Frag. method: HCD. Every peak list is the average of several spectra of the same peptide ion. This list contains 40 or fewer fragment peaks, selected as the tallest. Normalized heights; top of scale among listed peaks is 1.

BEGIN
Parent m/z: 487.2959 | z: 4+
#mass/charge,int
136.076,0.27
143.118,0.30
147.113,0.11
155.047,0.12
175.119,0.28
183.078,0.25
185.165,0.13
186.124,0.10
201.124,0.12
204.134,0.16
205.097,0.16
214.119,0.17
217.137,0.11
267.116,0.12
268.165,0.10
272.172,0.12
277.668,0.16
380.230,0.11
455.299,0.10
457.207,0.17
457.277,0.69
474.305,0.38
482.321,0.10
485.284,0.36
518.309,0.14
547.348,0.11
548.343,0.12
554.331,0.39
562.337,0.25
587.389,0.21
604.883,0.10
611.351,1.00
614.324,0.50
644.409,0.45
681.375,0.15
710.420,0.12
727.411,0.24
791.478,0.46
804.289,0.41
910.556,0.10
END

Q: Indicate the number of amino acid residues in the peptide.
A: Residue count: 19.

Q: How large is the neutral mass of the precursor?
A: Applying (m/z − 1.00728) × 4 yields 1945.154 Da.

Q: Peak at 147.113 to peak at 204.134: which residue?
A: The peaks are 57.021 apart, matching glycine (G) with residue mass 57.021.

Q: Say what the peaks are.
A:
147.11: y1
186.12: a2
204.13: y2
214.12: b2
268.17: internal GPI
277.67: y6^2+
455.30: b4
457.28: y5
482.32: b9^2+
554.33: y6
562.34: b10^2+
611.35: y7
710.42: y8

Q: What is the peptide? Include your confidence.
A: VNKIKGPILC(+57.02)LVGPPGVGK
Confidence: 99%

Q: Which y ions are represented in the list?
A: y1, y2, y5, y6, y7 and y8.

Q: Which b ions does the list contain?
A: b2, b4, b9 and b10.

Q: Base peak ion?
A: m/z 611.351 corresponds to y7, i.e. the last 7 residues (GPPGVGK), charge 1+.